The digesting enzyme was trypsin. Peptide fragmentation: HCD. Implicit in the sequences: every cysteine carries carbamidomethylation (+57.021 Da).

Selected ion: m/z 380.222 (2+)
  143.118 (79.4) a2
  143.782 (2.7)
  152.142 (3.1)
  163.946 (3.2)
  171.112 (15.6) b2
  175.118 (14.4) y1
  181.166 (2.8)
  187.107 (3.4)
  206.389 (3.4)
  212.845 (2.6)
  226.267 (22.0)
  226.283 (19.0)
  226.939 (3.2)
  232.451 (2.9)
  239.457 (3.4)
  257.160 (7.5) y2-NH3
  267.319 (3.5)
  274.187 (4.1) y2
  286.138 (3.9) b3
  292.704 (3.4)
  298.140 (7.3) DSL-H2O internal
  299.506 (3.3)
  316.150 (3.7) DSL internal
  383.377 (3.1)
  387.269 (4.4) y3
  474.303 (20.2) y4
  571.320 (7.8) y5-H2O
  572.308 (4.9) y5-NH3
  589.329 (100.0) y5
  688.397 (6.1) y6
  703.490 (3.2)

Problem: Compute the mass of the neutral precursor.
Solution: In daltons, 758.429, from (m/z − 1.00728) × 2.

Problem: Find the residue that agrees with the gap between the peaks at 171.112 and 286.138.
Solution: A gap of 115.026 fits aspartate (D), residue mass 115.027.

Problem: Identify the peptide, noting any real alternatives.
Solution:
1. AVDSLVR	99%